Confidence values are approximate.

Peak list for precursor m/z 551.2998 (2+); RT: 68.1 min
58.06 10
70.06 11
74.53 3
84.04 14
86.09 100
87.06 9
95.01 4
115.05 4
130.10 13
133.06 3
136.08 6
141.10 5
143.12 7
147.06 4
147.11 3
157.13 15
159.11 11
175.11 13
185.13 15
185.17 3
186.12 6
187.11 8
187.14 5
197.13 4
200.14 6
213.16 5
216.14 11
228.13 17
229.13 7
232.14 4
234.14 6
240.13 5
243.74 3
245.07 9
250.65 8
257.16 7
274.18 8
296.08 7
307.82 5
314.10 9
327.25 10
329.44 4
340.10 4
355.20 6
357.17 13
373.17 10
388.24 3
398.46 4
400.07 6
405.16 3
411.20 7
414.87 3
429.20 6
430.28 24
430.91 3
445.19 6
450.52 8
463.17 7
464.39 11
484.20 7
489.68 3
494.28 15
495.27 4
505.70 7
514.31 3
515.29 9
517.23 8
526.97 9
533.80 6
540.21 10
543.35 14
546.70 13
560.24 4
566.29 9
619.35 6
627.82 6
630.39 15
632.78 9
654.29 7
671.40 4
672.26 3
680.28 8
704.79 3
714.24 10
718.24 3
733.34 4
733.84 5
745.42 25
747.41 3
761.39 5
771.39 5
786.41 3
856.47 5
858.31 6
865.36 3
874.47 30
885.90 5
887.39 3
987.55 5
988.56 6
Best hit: [Carbamyl]-AIEDSLGVVR
Estimated probability: 0.85
Mods: carbamylation on the N-terminus | Formula: C46H80N14O17 | Calculated monoisotopic mass: 1100.5826 Da | Precursor error: +2.2 ppm | Matched intensity: 37% | Bonds covered: 6 of 9 | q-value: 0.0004
Assigned peaks:
84.04 → E-18 immonium
86.09 → L/I immonium
87.06 → a1
115.05 → b1
200.14 → a2
228.13 → b2
257.16 → y2-17
357.17 → b3
430.28 → y4
445.19 → IEDS internal
494.28 → y9^2
543.35 → y5
630.39 → y6
745.42 → y7
874.47 → y8
987.55 → y9
988.56 → y9 isotope

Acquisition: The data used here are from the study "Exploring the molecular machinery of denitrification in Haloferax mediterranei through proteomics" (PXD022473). Taxon: Haloferax mediterranei ATCC 33500. Sample conditions: strain: R-4 (ATCC 33500); material: membrane fraction (detergent micelles); genotype: wild type; treatment: anaerobic with 50 mM nitrate (denitrifying); time: 6 days anaerobic incubation; medium: 20% salt water with 0.5% yeast extract; extract: Triton X-100 solubilised membrane proteins; method: reversed-phase peptide LC, positive ESI QTOF, Auto MS/MS. The peptides come from proteins digested with trypsin. The spectra were recorded with CID fragmentation.